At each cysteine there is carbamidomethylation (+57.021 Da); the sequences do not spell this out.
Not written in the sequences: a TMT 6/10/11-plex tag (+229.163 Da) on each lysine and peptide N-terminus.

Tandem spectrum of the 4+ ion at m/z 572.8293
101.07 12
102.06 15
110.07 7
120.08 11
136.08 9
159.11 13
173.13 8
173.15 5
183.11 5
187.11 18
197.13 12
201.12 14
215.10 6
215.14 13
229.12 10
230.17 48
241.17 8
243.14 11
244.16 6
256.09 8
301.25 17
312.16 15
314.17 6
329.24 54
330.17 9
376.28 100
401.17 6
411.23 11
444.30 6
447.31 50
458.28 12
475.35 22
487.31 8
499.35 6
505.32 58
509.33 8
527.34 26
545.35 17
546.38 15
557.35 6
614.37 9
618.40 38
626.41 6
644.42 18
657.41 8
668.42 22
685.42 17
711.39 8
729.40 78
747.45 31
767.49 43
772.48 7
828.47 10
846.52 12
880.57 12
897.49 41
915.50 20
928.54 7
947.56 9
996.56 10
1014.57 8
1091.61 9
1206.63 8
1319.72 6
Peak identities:
m/z 376.28: y1 +K
m/z 505.32: y2 +E
m/z 618.40: y3 +L
m/z 747.45: y4 +E
m/z 846.52: y5 +V
m/z 947.56: y6 +T
m/z 329.24: b1 +V
m/z 527.34: b3 +PT
m/z 614.37: b4 +S
m/z 729.40: b5 +D
m/z 828.47: b6 +V
m/z 915.50: b7 +S
m/z 1014.57: b8 +V
m/z 487.31: y2-18
m/z 244.16: y2-18^2
m/z 509.33: b3-18
m/z 711.39: b5-18
m/z 897.49: b7-18
m/z 996.56: b8-18
m/z 301.25: a1
m/z 499.35: a3
m/z 159.11: internal VS-28
m/z 173.13: internal TV-28
m/z 183.11: internal TV-18
m/z 187.11: internal VS
m/z 197.13: internal LT-18
m/z 201.12: internal TV
m/z 215.10: internal DV
m/z 215.14: internal LT
m/z 229.12: internal DL
m/z 243.14: internal EL
m/z 312.16: internal DLT-18
m/z 314.17: internal VVD
m/z 330.17: internal DLT
m/z 401.17: internal PTSD
m/z 102.06: E immonium
m/z 230.17: tag ion
Putative peptide: VPTSDVSVVDLTVELEK
How sure: confident, 99%
Runners-up: -
Mods: only the fixed ones
Formula: C96[13C]8H176N20[15N]2O34
Calculated monoisotopic mass: 2287.2928 Da
Mass error: -2.1 ppm
Matched intensity: 68%
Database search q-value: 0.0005
Species: Cupriavidus necator

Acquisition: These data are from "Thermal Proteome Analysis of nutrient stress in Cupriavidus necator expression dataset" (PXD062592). The sample was prepared from Cupriavidus necator H16. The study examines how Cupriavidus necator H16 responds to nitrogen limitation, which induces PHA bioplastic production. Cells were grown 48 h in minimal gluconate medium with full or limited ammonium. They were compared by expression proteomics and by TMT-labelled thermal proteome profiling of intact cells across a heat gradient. The sample: strain: H16; material: cells. The proteins were cleaved with trypsin. Acquisition instrument: Q Exactive. Fragment peaks have been charge-reduced to 1+ wherever their charge could be determined.